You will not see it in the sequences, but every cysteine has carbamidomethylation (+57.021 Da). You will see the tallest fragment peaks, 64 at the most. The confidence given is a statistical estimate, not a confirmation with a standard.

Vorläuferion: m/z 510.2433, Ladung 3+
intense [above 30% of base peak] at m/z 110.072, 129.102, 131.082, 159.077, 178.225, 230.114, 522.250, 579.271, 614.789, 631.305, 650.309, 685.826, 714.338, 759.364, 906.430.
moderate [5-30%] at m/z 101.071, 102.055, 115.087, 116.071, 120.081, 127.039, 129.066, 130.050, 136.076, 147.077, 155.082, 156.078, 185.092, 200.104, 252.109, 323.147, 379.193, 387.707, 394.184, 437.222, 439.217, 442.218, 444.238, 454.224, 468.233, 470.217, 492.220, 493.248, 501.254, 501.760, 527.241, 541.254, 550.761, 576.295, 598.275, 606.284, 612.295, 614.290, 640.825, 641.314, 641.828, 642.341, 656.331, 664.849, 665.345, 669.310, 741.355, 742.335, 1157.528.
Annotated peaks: y5 = 631.305, y6 = 759.364, y7 = 906.430, y8++ = 522.250, y9++ = 550.761, y10 = 1157.528, y10++ = 579.271, y11++ = 614.789, y12++ = 650.309, y13++ = 685.826, y14++ = 714.338, b2 = 159.077, b3 = 230.114, y1-H2O = 130.050, y6-H2O = 741.355, y6-NH3 = 742.335, a2 = 131.082, internal GA = 129.066, internal GAA = 200.104, internal GGH = 252.109, internal AGGH = 323.147, internal GHFQ = 470.217, immonium Q = 101.071, immonium E = 102.055, immonium H = 110.072, immonium F = 120.081
Match: TGAAAGGHFQPTREE
Confidence: 99%
Not ruled out: none found
Mods: none; Calculated mass: 1527.7066 Da; Intensity explained: 65%; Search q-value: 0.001; Observed mass: 1527.708 Da; Stretches of unproven order: P11-E15

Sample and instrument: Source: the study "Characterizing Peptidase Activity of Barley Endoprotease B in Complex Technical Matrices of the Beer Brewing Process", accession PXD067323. The study covers Hordeum vulgare subsp. vulgare and Komagataella phaffii. A protease was not used on the sample before the peptides were measured. Instrument and fragmentation method: Orbitrap Fusion Lumos, HCD.